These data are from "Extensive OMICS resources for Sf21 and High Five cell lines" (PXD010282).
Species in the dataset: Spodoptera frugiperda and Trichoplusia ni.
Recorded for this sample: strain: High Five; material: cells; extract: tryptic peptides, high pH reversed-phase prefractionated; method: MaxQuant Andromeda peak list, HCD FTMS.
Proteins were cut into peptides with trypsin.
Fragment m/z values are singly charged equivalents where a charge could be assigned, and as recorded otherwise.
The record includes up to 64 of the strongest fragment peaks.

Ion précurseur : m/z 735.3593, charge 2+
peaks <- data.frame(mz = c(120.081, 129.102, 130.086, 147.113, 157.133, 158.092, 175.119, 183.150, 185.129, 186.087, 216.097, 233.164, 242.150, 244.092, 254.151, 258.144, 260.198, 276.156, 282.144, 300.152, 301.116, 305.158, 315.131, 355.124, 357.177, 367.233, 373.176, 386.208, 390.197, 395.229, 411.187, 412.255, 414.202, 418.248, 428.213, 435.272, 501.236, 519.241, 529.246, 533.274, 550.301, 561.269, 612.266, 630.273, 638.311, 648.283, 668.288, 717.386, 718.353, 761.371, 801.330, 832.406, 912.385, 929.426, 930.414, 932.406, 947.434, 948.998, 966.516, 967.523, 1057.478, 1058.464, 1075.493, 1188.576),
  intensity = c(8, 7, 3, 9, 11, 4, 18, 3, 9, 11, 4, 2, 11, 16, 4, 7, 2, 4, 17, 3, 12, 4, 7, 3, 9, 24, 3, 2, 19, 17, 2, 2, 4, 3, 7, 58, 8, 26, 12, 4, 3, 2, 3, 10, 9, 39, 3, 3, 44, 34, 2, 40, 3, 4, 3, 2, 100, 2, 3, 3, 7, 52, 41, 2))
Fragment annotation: y1-H2O at 129.102; y1-NH3 at 130.086; y1 at 147.113; int. AL-CO at 157.133; int. AL at 185.129; int. QD-CO at 216.097; int. LQ at 242.150; int. QD at 244.092; a3 at 254.151; y2-H2O at 258.144; y2 at 276.156; b3 at 282.144; int. QDA at 315.131; int. LQD at 357.177; a4 at 367.233; y3-NH3 at 373.176; y3 at 390.197; b4 at 395.229; int. VALQ at 412.255; int. ALQD at 428.213; y4-H2O at 501.236; y4 at 519.241; y9-H2O 2+ at 529.246; y5-H2O at 630.273; b6 at 638.311; y5 at 648.283; y6 at 761.371; y7 at 832.406; y8-H2O at 929.426; y8-NH3 at 930.414; y8 at 947.434; y9-H2O at 1057.478; y9-NH3 at 1058.464; y9 at 1075.493; y10 at 1188.576
Candidates:
1. (pyro)-QVALQDALEENEK (firm, 99%)
Theoretical neutral mass: 1468.7046 Da | Precursor error: -0.3 ppm | Cleavages seen: 10 of 12 | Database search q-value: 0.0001 | Protein match: Geminin (LOC113498846, A0A7E5W2R0) | Residues: 93-105 | Stretches of unproven order: Q1-A3